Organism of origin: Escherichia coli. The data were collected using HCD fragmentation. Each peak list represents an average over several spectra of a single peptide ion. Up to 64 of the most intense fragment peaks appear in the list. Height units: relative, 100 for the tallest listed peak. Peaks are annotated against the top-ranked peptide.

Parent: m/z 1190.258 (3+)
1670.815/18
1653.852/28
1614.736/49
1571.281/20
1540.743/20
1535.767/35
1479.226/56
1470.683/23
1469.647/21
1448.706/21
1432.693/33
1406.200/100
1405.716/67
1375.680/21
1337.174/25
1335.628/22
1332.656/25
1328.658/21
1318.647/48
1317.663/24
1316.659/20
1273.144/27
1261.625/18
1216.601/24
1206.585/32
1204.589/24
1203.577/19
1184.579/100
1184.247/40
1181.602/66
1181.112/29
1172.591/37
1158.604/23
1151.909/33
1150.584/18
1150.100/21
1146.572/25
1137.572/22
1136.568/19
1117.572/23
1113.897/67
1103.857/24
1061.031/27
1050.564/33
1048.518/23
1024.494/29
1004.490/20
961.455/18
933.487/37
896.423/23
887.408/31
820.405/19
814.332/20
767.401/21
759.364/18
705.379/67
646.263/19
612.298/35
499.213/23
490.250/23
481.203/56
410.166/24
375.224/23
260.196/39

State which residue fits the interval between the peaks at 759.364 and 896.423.
Spacing 137.059 -> histidine (H), residue mass 137.059.

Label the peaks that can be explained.
260.196: y2 +LK, 375.224: y3 +D, 490.250: y4 +D, 705.379: y6 +SK, 820.405: y7 +D, 933.487: y8 +I, 1048.518: y9 +D, 1206.585: y11 +SA, 1335.628: y12 +E, 1448.706: y13 +L, 1050.564: y19(2+), 1216.601: y22(2+) +C(cam)GD, 1273.144: y23(2+) +L, 1337.174: y24(2+) +Q, 1405.716: y25(2+) +H, 1479.226: y26(2+) +F, 1535.767: y27(2+) +L, 1571.281: y28(2+) +A, 1113.897: y30(3+) +PT, 1151.909: y31(3+) +N, 499.213: b5, 612.298: b6 +L, 759.364: b7 +F, 896.423: b8 +H, 1024.494: b9 +Q, 1137.572: b10 +L, 1469.647: b13 +C(cam)GD, 1004.490: b18(2+), 1061.031: b19(2+) +L, 1117.572: b20(2+) +L, 1318.647: b24(2+), 1432.693: b26(2+) +ID, 1328.658: y24-17(2+), 410.166: b4-18, 481.203: b5-18, 1184.247: prec-18(3+), 1184.579: prec-17(3+), 1406.200: y25(2+) iso1

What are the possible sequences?
  DNPTALFHQLC(cam)GDRPATLLLESADIDSKDDLK - 0.99